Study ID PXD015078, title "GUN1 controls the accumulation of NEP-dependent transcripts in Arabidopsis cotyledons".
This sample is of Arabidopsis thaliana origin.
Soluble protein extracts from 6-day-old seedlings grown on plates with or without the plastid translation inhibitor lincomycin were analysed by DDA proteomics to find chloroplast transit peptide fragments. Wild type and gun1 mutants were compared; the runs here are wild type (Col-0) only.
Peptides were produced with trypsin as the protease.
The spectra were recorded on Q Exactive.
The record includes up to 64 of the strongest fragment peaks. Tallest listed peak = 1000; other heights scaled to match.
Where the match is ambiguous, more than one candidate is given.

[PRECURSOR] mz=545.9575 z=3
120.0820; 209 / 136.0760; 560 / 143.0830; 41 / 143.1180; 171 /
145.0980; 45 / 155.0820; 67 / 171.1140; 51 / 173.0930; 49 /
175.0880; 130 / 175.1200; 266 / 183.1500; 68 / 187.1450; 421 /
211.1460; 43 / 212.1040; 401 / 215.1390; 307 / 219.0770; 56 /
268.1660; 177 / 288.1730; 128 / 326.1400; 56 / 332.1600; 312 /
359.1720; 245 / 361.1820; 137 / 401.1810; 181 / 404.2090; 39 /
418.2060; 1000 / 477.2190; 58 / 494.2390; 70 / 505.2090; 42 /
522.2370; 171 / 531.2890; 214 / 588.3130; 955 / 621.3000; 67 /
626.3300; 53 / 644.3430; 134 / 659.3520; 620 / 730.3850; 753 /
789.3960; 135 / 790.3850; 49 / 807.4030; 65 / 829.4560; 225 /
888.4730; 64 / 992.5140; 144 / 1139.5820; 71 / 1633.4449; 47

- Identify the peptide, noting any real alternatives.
  * ATLPNFYVAAGIGGER | 99%

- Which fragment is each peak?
  120.0820 immonium F; 136.0760 immonium Y; 143.0830 internal AA; 143.1180 internal VA-CO; 145.0980 a(2); 155.0820 b(2)-H2O; 171.1140 internal VA; 173.0930 b(2); 175.1200 y(1); 183.1500 internal LP-CO; 187.1450 internal TL-CO; 211.1460 internal LP; 212.1040 internal PN; 215.1390 internal TL; 268.1660 b(3)-H2O; 359.1720 internal PNF; 361.1820 y(3); 401.1810 y(4)-NH3; 418.2060 y(4); 522.2370 internal PNFY; 531.2890 y(5); 588.3130 y(6); 626.3300 b(6)-H2O; 644.3430 b(6); 659.3520 y(7); 730.3850 y(8); 789.3960 b(7)-H2O; 790.3850 b(7)-NH3; 807.4030 b(7); 829.4560 y(9); 888.4730 b(8)-H2O; 992.5140 y(10); 1139.5820 y(11)

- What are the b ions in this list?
  b2, b6 and b7.